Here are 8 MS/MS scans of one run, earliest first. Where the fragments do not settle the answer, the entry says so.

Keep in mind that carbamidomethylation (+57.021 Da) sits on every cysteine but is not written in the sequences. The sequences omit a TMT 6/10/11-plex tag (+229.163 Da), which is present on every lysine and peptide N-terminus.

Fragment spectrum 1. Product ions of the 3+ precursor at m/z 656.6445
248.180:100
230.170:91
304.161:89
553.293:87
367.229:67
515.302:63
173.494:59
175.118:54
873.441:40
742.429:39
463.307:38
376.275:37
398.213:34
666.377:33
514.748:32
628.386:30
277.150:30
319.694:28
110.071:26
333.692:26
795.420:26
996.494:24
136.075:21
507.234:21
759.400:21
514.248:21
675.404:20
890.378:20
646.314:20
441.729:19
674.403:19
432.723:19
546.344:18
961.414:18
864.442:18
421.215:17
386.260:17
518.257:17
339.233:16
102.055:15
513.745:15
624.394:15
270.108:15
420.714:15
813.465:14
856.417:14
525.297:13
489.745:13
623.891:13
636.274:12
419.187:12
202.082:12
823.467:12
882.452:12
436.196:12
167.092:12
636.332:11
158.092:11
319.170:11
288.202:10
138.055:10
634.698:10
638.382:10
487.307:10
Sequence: GVEINAEAGNM(ox)EATCR via the M+1 peak (0.99)
Modified residues: oxidation on M11
Residues the ladder does not order: G1-V2, E7-M11, T14-C15
Peak annotations: y1 = 175.118, y3 = 436.196, y4 = 507.234, y5 = 636.274, b2 = 386.260, b3 = 515.302, b4 = 628.386, b5 = 742.429, b6 = 813.465, y1-17 = 158.092, y8-64 = 890.378, y9-64 = 961.414, a3 = 487.307, Imm-E = 102.055, cleaved tag = 230.170

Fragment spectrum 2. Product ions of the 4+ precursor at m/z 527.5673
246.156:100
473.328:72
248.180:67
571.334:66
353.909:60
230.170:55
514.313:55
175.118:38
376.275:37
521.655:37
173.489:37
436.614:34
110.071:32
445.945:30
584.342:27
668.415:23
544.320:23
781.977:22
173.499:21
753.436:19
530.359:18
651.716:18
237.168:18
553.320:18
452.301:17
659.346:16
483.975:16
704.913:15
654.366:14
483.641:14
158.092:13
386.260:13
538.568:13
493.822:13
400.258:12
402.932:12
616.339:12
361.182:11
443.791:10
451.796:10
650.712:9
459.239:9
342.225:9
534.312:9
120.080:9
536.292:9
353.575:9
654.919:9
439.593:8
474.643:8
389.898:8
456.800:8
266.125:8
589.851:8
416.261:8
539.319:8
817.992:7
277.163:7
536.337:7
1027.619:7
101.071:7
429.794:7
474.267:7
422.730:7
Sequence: KKDFELNALN(deam)AR (0.98)
Modified residues: deamidation on N10
Precursor mass error: -0.2 ppm
Residues the ladder does not order: K1-D3
Peak annotations: y1 = 175.118, y2 = 246.156, y3 = 361.182, y4 = 474.267, y6 = 659.346, b3^2 = 530.359, b3^3 = 353.909, b4^3 = 402.932, b5^2 = 668.415, b5^3 = 445.945, b6^3 = 483.641, b7^2 = 781.977, b7^3 = 521.655, y1-17 = 158.092, Imm-F = 120.080, cleaved tag = 230.170, b6^3 M+1 = 483.975

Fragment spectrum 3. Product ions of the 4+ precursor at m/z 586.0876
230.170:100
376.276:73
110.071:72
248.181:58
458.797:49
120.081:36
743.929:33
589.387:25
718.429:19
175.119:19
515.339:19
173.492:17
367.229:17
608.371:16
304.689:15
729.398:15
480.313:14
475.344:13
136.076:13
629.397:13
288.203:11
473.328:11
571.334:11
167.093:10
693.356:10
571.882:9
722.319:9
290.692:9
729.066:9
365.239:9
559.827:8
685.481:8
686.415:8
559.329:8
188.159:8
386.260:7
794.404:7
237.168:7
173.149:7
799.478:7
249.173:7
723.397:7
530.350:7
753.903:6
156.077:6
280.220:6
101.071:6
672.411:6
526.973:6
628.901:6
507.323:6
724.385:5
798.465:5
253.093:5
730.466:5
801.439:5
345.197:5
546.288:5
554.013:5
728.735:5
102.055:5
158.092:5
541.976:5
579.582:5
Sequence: KLTDIIN(deam)NDHENVK (0.60) / KLTDIINN(deam)DHENVK (0.35)
Peak annotations under the best match: y1 = 376.276, y2 = 475.344, y3 = 589.387, y4 = 718.429, b4^2 = 458.797, b5^2 = 515.339, b6^2 = 571.882, b7^2 = 629.397, b8^2 = 686.415, b9^2 = 743.929, b10^3 = 541.976, Imm-E = 102.055, Imm-H = 110.071, cleaved tag = 230.170

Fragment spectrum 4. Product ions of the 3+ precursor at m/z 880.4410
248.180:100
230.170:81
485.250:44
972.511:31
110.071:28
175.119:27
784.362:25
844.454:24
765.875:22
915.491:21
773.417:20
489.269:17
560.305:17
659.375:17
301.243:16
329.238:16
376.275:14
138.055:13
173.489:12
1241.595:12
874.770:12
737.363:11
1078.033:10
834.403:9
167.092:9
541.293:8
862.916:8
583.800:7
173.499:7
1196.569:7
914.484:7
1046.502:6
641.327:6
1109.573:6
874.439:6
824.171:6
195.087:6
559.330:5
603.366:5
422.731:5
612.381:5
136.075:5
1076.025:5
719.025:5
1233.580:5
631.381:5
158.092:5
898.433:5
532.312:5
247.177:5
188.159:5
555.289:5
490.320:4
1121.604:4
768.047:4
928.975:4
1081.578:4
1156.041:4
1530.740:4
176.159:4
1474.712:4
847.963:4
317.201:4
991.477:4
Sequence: SVATGSNEAAGGAGGGGARVFFQ(deam)SPR via the M+1 peak (0.25) / SVATGSNEAAGGAGGGGARVFFQSPR via the M+2 peak (0.10) / PMGLHGTRQEEM(ox)IDHRLTDR via the M+2 peak (0.05)
Peak annotations under the best match: y1 = 175.119, b1 = 317.201, b17 = 1530.740, b20^2 = 928.975, b22^2 = 1076.025, y1-17 = 158.092, p-17^3 = 874.439, cleaved tag = 230.170, p-17^3 M+1 = 874.770

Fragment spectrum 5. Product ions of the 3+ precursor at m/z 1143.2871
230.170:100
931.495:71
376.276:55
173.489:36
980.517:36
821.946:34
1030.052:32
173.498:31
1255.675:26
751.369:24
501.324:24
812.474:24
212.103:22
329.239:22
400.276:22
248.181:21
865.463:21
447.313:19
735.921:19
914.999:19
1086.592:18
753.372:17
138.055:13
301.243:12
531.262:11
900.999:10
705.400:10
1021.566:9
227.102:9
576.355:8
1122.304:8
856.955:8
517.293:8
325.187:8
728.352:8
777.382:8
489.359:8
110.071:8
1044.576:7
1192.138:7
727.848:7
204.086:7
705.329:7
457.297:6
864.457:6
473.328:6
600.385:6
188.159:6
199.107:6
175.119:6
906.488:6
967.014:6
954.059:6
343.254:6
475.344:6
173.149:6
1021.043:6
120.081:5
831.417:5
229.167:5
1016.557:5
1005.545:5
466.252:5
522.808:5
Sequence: VATPVDWKN(deam)GDSVMVLPNIPEEEAK via the M+1 peak (0.90)
Modified residues: deamidation on N9
Residues the ladder does not order: P4-D6, W7-N9, G10-D11, P17-N18, P20-E21
Peak annotations: y1 = 376.276, y2 = 447.313, y3 = 576.355, y4 = 705.400, y6 = 931.495, y6^2 = 466.252, y7 = 1044.576, y9 = 1255.675, b1 = 329.239, b2 = 400.276, b3 = 501.324, b6 = 812.474, b9^2 = 735.921, b11^2 = 821.946, b12^2 = 865.463, b13^2 = 914.999, b14^2 = 980.517, b15^2 = 1030.052, b16^2 = 1086.592, b18^2 = 1192.138, b12-17^2 = 856.955, b13-17^2 = 906.488, b15-18^2 = 1021.043, a1 = 301.243, a3 = 473.328, internal TP = 199.107, internal PN = 212.103, internal PE = 227.102, internal LPN = 325.187, cleaved tag = 230.170

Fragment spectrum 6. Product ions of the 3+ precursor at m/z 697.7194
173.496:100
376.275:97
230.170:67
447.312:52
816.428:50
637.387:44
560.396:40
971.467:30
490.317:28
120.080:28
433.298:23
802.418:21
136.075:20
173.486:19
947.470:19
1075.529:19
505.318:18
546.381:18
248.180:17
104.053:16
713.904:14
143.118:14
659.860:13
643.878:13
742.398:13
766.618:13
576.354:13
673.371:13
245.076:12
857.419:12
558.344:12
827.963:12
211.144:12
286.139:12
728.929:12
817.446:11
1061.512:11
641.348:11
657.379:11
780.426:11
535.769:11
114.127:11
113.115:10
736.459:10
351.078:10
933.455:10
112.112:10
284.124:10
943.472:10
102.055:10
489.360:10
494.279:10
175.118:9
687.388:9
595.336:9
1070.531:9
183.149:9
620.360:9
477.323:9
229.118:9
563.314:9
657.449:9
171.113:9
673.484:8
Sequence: TYFTN(deam)NVATLVFNK (0.90) / TYFTNN(deam)VATLVFNK (0.05)
Modified residues: deamidation on N5
Precursor mass error: -4.3 ppm
Residues the ladder does not order: T1-Y2, A8-L10
Peak annotations under the best match: y1 = 376.275, y2 = 490.317, y3 = 637.387, y4 = 736.459, b2 = 494.279, b3 = 641.348, b4 = 742.398, b5 = 857.419, b6 = 971.467, b7 = 1070.531, y3-17 = 620.360, a6 = 943.472, Imm-F = 120.080, Imm-Y = 136.075, cleaved tag = 230.170

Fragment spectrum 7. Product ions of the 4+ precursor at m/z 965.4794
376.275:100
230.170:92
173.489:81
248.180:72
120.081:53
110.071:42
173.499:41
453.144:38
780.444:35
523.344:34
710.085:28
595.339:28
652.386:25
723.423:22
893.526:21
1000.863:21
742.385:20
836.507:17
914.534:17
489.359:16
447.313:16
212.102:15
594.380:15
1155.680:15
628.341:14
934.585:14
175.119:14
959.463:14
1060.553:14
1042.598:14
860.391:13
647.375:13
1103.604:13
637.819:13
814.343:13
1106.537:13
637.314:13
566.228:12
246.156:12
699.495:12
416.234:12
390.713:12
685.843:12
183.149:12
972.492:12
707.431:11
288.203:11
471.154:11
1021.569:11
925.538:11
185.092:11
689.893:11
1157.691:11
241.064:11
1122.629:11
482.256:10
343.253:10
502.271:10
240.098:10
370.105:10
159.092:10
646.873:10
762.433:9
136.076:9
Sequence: DHLPPPEEEPLVLMCGPPPM(ox)IQYACLPNLER via the M+1 peak (0.45) / DHLPPPEEEPLVLM(ox)CGPPPMIQYACLPNLER via the M+1 peak (0.25) / DHLPPPEEEPLVLMCGP(ox)PPMIQYACLPNLER via the M+1 peak (0.05) / DHLPPPEEEPLVLMCGPP(ox)PMIQYACLPNLER via the M+1 peak (0.05)
Peak annotations under the best match: y1 = 175.119, y5 = 628.341, y8 = 972.492, b2 = 482.256, b3 = 595.339, b9^2 = 637.314, b10^2 = 685.843, b11^2 = 742.385, Imm-H = 110.071, Imm-Y = 136.076, cleaved tag = 230.170, b9^2 M+1 = 637.819

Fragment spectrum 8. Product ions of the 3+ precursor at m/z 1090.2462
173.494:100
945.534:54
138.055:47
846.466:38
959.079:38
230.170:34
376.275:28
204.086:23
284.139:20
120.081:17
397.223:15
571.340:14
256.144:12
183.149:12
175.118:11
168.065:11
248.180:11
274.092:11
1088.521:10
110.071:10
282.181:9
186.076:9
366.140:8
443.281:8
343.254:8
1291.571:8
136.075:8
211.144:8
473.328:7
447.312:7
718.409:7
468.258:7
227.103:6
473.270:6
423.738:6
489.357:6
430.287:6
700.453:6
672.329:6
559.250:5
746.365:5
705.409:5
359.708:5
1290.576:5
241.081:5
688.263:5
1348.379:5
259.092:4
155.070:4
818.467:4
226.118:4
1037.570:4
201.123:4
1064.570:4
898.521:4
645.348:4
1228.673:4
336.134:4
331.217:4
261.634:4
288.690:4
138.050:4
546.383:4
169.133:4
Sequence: AAAQFQVPWLASVPIAVSNNIDEEELAR via the M+1 peak (0.75) / AAAQFQVPWLASVPIAVSN(deam)NIDEEELAR (0.15)
Peak annotations under the best match: y1 = 175.118, y6 = 746.365, y9 = 1088.521, b3 = 443.281, b4 = 571.340, b5 = 718.409, b6 = 846.466, b7 = 945.534, b9 = 1228.673, a6 = 818.467, internal PIA = 282.181, internal PWL = 397.223, internal PWLA = 468.258, Imm-F = 120.081, cleaved tag = 230.170

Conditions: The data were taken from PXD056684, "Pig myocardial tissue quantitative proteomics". Taxonomy: Sus scrofa domesticus. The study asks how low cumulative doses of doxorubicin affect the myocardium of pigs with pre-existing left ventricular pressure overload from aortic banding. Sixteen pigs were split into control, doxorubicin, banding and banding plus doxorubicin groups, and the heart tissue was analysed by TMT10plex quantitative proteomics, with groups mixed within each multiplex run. Sample details: strain: Large White; material: myocardial tissue. The proteins had been digested by trypsin. Fragment spectra were generated by HCD and measured on Orbitrap Fusion.